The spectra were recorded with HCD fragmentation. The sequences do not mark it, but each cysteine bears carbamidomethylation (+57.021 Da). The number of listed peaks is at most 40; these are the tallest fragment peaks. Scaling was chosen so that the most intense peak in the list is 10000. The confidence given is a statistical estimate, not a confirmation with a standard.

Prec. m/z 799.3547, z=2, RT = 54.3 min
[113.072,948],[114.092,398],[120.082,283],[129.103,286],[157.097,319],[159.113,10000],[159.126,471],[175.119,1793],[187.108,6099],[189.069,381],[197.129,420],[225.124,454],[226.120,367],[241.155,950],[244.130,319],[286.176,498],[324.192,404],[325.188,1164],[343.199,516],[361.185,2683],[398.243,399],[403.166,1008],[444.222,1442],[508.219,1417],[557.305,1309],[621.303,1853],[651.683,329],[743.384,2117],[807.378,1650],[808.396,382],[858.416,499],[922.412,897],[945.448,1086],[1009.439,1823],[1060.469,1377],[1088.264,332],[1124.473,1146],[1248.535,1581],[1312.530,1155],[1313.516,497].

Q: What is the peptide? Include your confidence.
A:
- SVVGMDSDWLM[+15.9949]GER [99%]

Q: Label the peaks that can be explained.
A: a2 = 159.113, b2 = 187.108, y3 = 361.185, y6-CH4SO = 743.384, y5 = 621.303, y8 = 1009.439, y1 = 175.119, y6 = 807.378, y11-CH4SO = 1248.535, y4-CH4SO = 444.222, y4 = 508.219, y9-CH4SO = 1060.469, y5-CH4SO = 557.305, b4-H2O = 325.188, y11 = 1312.530, y9 = 1124.473, y8-CH4SO = 945.448, internal VGMD = 403.166, y7 = 922.412, b4 = 343.199, y7-CH4SO = 858.416, b3 = 286.176, internal GM = 189.069, internal VG = 157.097, internal VG-CO = 129.103